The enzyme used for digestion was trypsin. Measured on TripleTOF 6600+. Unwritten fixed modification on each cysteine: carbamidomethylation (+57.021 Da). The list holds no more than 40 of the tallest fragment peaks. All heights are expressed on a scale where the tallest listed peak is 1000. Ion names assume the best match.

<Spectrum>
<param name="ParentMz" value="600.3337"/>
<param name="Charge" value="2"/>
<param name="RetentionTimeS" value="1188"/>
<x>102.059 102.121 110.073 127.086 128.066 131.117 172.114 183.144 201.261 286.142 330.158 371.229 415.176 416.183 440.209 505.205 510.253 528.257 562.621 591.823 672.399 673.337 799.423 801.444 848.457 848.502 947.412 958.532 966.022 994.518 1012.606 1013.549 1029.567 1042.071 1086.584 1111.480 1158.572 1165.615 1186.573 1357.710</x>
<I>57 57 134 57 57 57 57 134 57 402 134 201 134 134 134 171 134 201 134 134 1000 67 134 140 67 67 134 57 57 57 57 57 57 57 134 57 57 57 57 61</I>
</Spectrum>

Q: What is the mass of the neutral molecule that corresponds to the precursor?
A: That works out to 1198.653 Da: (m/z − 1.00728) × 2.

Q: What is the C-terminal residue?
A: Arginine, written R.

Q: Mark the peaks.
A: 672.399 (y6), 801.444 (y7), 1029.567 (y9), 1086.584 (y10), 286.142 (b3), 528.257 (b5), 510.253 (b5-H2O), 591.823 (precursor-NH3++)

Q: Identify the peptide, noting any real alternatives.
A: IGDIEPSTLVR (confidence 0.98)

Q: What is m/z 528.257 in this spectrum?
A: Peak m/z 528.257 -> b5: the first 5 residues (IGDIE), charge 1+.